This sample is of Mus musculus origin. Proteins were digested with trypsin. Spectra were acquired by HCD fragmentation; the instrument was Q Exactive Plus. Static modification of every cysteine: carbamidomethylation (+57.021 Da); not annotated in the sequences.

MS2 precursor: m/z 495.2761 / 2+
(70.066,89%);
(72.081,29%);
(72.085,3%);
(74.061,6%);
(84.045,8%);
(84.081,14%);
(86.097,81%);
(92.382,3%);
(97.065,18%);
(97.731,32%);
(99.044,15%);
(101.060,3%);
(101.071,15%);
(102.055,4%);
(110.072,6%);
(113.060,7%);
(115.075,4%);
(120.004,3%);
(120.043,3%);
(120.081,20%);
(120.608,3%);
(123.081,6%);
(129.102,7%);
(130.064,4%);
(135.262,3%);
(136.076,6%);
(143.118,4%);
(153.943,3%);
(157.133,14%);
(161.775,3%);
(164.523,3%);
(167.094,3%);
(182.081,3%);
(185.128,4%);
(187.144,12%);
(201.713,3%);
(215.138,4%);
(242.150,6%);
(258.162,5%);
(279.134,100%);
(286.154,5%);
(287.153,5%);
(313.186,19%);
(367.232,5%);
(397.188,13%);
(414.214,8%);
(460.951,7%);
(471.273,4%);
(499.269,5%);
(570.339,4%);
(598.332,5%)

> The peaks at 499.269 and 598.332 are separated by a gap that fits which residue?
The match is valine (V): gap 99.063, residue mass 99.068.

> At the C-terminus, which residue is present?
It is tyrosine (Y).

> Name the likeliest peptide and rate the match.
ALQWVIPY [98%]

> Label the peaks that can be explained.
- P immonium, 70.066
- V immonium, 72.081
- Q-NH3 immonium, 84.045
- L/I immonium, 86.097
- Q immonium, 101.071
- Y immonium, 136.076
- a2, 157.133
- y1, 182.081
- b2, 185.128
- int(LQ), 242.150
- int(WV-CO), 258.162
- y2, 279.134
- int(WV), 286.154
- b3, 313.186
- int(QWV), 414.214
- a4, 471.273
- b4, 499.269
- a5, 570.339
- b5, 598.332

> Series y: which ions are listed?
y1 and y2.

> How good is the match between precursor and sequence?
The mass error is -0.6 ppm, as the calculated m/z is 495.2764.

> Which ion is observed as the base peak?
Ion y2 is the peak at m/z 279.134: the last 2 residues (PY), charge 1+.

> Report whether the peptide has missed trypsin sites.
Count: 0.